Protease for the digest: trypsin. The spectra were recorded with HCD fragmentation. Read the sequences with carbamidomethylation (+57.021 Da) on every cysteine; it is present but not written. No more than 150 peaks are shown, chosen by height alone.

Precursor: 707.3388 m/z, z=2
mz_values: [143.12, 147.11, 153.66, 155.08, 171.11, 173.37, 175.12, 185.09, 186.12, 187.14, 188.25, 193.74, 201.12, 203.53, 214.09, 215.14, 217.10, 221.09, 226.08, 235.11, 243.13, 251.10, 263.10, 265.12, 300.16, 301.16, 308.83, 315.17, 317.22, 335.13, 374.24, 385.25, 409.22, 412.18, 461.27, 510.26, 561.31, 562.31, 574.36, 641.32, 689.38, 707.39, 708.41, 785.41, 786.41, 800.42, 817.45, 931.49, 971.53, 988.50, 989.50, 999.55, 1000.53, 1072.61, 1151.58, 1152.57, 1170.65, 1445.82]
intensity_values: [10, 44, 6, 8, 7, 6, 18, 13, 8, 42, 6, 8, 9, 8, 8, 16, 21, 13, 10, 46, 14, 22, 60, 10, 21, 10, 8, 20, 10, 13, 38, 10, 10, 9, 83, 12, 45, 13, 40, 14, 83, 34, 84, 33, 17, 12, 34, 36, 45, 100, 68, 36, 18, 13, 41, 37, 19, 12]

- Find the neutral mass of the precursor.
  Taking the proton mass 1.00728 off the m/z and then multiplying by 2 gives 1412.663 Da.

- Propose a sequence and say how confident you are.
  1) FDYGNQDISGGIK | near certain

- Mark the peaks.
  GI-CO internal at 143.12 | y1+ at 147.11 | GI internal at 171.11 | IS internal at 201.12 | YG internal at 221.09 | a2+ at 235.11 | b2+ at 263.10 | ISGG internal at 315.17 | y3+ at 317.22 | YGN internal at 335.13 | y4+ at 374.24 | y8++ at 409.22 | y5+ at 461.27 | y6+ at 574.36 | y7+ at 689.38 | y8-NH3+ at 800.42 | y8+ at 817.45 | y9+ at 931.49 | y10+ at 988.50 | y10+ isotope at 989.50 | y11+ at 1151.58

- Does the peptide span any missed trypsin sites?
  Zero.